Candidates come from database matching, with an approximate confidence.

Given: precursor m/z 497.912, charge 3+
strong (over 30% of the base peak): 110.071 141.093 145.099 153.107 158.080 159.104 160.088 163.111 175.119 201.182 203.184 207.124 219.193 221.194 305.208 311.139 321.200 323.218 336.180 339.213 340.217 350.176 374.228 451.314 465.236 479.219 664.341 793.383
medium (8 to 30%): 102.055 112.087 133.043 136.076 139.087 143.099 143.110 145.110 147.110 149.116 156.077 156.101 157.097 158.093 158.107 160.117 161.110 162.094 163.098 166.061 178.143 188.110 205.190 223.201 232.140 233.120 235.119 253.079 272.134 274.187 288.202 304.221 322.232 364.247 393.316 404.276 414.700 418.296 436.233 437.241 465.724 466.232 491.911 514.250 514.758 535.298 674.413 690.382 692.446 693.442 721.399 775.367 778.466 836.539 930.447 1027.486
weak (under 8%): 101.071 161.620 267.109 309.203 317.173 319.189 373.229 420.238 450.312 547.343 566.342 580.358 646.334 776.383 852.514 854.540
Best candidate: (+304.21)-C(+57.02)PHEEVFNR
Confidence in the match: near certain, 99%
Not ruled out: none in contention
Modified residues: an iTRAQ 8-plex tag on the N-terminus and carbamidomethylation on C1; Calculated mass: 1490.7243 Da; Measured neutral mass: 1490.714 Da; Cleavage: one end was not made by the enzyme
Assignments: y1+ 175.119; y3+ 436.233; y4+ 535.298; y5+ 664.341; y6+ 793.383; y7+ 930.447; y7++ 465.724; y8+ 1027.486; y8++ 514.250; b1+ 465.236; b3++ 350.176; b4++ 414.700; b5++ 479.219; y1-NH3+ 158.093; y2-NH3+ 272.134; y5-H2O+ 646.334; y6-H2O+ 775.367; a1+ 437.241; precursor-H2O+++ 491.911; Imm-E 102.055; Imm-H 110.071; Imm-R-NH3 112.087; Imm-C(cam) 133.043

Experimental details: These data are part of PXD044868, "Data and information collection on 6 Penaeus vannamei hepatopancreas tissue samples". Species of origin: Penaeus vannamei. Experimental condition: material: hepatopancreas; treatment: white spot syndrome virus infection; time: 12 h post infection. Proteins were subjected to digestion with trypsin. The instrument was Q Exactive HF.